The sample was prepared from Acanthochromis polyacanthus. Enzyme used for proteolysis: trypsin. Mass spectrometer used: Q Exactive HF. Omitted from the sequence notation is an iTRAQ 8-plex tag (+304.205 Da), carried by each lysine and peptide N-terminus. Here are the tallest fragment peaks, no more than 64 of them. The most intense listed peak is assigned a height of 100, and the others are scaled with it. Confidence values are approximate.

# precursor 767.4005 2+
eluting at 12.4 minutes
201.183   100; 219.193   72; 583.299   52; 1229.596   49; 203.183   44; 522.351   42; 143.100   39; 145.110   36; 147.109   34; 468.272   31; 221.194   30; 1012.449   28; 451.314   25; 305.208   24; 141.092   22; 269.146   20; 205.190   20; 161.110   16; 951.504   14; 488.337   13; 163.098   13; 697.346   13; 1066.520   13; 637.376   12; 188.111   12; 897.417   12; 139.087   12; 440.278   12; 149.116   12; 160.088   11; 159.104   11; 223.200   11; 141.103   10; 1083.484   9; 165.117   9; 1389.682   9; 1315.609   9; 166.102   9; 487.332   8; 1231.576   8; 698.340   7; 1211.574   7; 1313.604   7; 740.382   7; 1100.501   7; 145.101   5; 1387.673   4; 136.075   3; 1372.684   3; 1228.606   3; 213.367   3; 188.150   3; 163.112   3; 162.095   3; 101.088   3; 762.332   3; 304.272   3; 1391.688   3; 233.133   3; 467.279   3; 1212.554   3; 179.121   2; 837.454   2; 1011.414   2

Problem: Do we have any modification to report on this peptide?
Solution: No, there is none to report.

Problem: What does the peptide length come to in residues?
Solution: Length: 8 residues.

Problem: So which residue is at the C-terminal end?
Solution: That is lysine (K).

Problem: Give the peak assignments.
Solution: y1 at 451.314; y2 at 522.351; y3 at 637.376; y5 at 837.454; y6 at 951.504; y7 at 1066.520; b1 at 468.272; b2 at 583.299; b3 at 697.346; b5 at 897.417; b6 at 1012.449; b7 at 1083.484; a1 at 440.278; Y immonium at 136.075; whole tag at 305.208

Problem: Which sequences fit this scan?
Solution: YDNAEDAK
Reliability: very strong, 99%

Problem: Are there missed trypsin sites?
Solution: No missed sites.